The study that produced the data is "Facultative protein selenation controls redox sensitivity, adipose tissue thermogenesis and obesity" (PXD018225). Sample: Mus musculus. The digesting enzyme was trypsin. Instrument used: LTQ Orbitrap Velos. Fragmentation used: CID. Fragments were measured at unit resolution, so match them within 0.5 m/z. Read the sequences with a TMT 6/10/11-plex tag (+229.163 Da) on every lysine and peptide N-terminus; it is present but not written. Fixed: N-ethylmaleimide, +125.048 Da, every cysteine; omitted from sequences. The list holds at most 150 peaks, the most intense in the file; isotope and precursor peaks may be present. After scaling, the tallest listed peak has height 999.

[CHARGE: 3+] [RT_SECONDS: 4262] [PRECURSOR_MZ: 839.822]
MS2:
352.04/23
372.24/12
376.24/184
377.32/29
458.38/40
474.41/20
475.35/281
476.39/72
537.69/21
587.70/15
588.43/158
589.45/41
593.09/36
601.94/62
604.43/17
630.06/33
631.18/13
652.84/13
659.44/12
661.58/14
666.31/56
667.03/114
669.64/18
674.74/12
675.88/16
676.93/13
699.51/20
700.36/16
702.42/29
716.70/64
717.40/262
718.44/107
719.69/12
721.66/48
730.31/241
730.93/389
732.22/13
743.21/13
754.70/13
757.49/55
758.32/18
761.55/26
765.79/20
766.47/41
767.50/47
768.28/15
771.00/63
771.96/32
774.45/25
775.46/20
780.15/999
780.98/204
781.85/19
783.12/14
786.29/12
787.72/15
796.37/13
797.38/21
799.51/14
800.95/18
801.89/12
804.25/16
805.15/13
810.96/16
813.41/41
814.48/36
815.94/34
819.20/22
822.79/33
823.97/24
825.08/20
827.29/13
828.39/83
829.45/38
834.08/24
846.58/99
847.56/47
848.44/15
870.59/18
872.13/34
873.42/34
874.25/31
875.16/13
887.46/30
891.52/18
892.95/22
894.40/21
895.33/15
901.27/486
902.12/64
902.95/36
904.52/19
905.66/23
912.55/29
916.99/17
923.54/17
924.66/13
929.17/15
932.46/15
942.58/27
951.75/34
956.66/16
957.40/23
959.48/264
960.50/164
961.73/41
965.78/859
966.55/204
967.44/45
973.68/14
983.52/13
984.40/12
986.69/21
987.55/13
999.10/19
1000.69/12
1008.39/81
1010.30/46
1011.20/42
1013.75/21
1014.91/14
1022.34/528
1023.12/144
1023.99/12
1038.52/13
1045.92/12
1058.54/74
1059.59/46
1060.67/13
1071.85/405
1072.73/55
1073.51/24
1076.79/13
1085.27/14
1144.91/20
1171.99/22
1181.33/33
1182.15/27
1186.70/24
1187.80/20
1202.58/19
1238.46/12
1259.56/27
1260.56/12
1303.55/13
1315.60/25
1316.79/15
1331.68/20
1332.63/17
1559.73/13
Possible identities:
#1 KDVNASEEQVLEEIVK	99%
Calculated mass: 2516.4306 Da | Share of listed intensity explained: 60% | Backbone bonds with an ion: 10 of 15 | Source protein: Acyl-CoA synthetase short-chain family member 3, mitochondrial (Acss3, Q14DH7) | Residues: 601-616 | Organism: Mus musculus | Neutral mass: 2516.444 Da | Residues the ladder does not order: K1-D2, V3-A5, S6-E8
Labelled peaks: y_1 376.24 | y_1 isotope 377.32 | y_2 475.35 | y_2 isotope 476.39 | y_3 588.43 | y_3 isotope 589.45 | b_8++ 666.31 | y_4-H2O 699.51 | b_2 702.42 | y_4 717.40 | y_4 isotope 718.44 | b_9++ 730.31 | y_11++ 766.47 | b_10++ 780.15 | y_5-H2O or b_11-NH3++ 828.39 | y_5 846.58 | y_5 isotope 847.56 | b_12++ 901.27 | y_6-NH3 942.58 | y_6 959.48 | y_6 isotope 960.50 | b_13++ or y_15++ 965.78 | b_5 986.69 | b_5 isotope 987.55 | b_14++ 1022.34 | y_7 1058.54 | y_7 isotope 1059.59 | b_15++ 1071.85 | y_8 1186.70 | y_8 isotope 1187.80 | b_8 1331.68 | b_8 isotope 1332.63